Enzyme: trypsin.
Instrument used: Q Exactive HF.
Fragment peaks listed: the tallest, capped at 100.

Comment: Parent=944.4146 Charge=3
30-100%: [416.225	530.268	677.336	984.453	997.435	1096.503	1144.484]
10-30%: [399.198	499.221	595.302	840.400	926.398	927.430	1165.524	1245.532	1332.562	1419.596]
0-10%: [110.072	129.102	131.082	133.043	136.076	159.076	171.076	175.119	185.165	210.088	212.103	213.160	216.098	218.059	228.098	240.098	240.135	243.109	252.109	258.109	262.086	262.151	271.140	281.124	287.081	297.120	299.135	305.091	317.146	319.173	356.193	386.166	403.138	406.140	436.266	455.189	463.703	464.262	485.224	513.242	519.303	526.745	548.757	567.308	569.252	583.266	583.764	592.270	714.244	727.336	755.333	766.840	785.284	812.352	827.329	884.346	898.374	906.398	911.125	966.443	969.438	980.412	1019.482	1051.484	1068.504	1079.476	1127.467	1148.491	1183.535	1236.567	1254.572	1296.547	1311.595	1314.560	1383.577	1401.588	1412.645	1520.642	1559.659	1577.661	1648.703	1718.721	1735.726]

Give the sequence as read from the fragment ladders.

Converting the precursor at m/z 944.4146 (3+) to neutral mass gives 2830.222 Da.

y fragments, read from the C-terminus, starting with one water and one proton (19.018):
y1 175.119: +156.101 = R
y2 262.151: +87.032 = S
y3 319.173: +57.022 = G
y4 416.225: +97.052 = P
y5 530.268: +114.043 = N
y6 677.336: +147.068 = F
y7 840.400: +163.064 = Y
y8 927.430: +87.030 = S
y9 984.453: +57.023 = G
y10 1144.484: +160.031 = C(+57.02)
y11 1245.532: +101.048 = T
y12 1332.562: +87.030 = S
y13 1419.596: +87.034 = S
y14 1520.642: +101.046 = T
y15 1577.661: +57.019 = G
y16 1648.703: +71.042 = A
y17 1735.726: +87.023 = S
Delta (MH+ - last y): 1095.50 = a gap of unknown composition

Beginning at a proton (1.007), read the b ions from the N-terminus:
b2 213.160: +212.153 = a gap, perhaps L/I + V
b4 464.262: +251.102 = a gap, perhaps H + N
b5 595.302: +131.040 = M
b6 755.333: +160.031 = C(+57.02)
b7 812.352: +57.019 = G
b8 926.398: +114.046 = N
b9 997.435: +71.037 = A
b10 1096.503: +99.068 = V
b11 1183.535: +87.032 = S
b12 1254.572: +71.037 = A
b13 1311.595: +57.023 = G
b14 1412.645: +101.050 = T

Partial sequence: (212.153 Da)(251.102 Da)MC(+57.02)GNAVSAGTSSTC(+57.02)GSYFNPGSR.

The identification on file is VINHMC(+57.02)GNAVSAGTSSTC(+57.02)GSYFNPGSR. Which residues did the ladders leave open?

VI accounts for the 212.153 gap (calc. 212.152).
NH accounts for the 251.102 gap (calc. 251.102).
The whole peptide comes to 2830.222 Da, against 2830.222 measured.

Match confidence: 99%
What each peak is: 416.225 = y4; 984.453 = y9; 997.435 = b9; 1096.503 = b10; 1144.484 = y10; 530.268 = y5; 677.336 = y6; 840.400 = y7; 1332.562 = y12; 927.430 = y8; 1245.532 = y11; 1419.596 = y13; 926.398 = b8; 499.221 = b9²⁺; 399.198 = y4-NH3; 595.302 = b5; 1165.524 = b11-H2O; 159.076 = internal-SA; 755.333 = b6; 1183.535 = b11; 175.119 = y1; 1577.661 = y15; 185.165 = a2; 1254.572 = b12; 1079.476 = b10-NH3; 1236.567 = b12-H2O; 513.242 = y5-NH3; 436.266 = a4; 1311.595 = b13; 969.438 = a9; 131.082 = internal-SA-CO; 464.262 = b4; 1735.726 = y17; 319.173 = y3; 262.151 = y2; 305.091 = internal-C(+57.02)GS; 1068.504 = a10; 567.308 = a5; 216.098 = internal-SAG; 133.043 = imm C(cam); 463.703 = b8²⁺; 317.146 = internal-SAGT; 583.764 = b11-NH3²⁺; 583.266 = b11-H2O²⁺; 812.352 = b7; 1520.642 = y14; 980.412 = b9-NH3; 218.059 = internal-C(+57.02)G; 1648.703 = y16; 136.076 = imm Y; 1314.560 = y12-H2O; 455.189 = b8-NH3²⁺; 727.336 = a6; 287.081 = internal-C(+57.02)GS-H2O; 966.443 = y9-H2O; 212.103 = internal-NP; 110.072 = imm H; 1127.467 = y10-NH3; 243.109 = internal-GNA; 1718.721 = y17-NH3; 548.757 = b10²⁺; 406.140 = internal-STC(+57.02)G; 403.138 = internal-C(+57.02)GNA; 262.086 = internal-TC(+57.02); 213.160 = b2; 1559.659 = y15-H2O; 1401.588 = y13-H2O; 592.270 = b11²⁺; 252.109 = internal-NH; 1412.645 = b14